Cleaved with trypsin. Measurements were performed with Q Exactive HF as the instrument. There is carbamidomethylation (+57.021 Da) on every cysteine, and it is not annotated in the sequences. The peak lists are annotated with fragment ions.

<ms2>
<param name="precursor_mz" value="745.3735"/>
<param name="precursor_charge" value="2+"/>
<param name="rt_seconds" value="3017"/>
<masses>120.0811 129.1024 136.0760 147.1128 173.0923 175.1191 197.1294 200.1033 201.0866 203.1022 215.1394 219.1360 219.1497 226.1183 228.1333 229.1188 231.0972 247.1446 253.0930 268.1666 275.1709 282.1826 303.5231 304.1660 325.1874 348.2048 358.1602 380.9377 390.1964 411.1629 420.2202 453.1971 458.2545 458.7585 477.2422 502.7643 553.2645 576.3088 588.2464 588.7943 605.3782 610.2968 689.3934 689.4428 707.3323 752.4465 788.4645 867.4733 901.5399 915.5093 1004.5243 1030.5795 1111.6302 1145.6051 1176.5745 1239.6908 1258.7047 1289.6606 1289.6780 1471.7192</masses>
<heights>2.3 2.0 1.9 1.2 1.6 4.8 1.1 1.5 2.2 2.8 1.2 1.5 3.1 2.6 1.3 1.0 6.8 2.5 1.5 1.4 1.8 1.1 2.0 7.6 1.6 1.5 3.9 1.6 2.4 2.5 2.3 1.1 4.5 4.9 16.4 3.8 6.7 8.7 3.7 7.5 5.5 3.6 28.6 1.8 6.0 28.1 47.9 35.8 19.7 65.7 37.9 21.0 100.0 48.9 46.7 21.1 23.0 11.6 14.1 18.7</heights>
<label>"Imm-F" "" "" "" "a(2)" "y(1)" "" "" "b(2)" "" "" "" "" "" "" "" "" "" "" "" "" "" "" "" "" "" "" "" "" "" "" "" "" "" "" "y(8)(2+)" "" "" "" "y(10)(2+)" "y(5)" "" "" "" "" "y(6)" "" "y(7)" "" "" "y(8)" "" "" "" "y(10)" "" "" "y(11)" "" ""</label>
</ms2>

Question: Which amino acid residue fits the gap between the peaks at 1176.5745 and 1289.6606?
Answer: Taking the difference yields 113.0861, in agreement with leucine or isoleucine (L/I), residue mass 113.0841.

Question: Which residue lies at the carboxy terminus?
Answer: Residue: arginine (R).

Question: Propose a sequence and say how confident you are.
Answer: EAIGDHDFFLVAR (prob. 0.99)

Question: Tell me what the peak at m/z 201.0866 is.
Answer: m/z 201.0866 represents b(2), namely the first 2 residues (EA), charge 1+.

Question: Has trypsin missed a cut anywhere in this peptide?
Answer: The peptide contains none.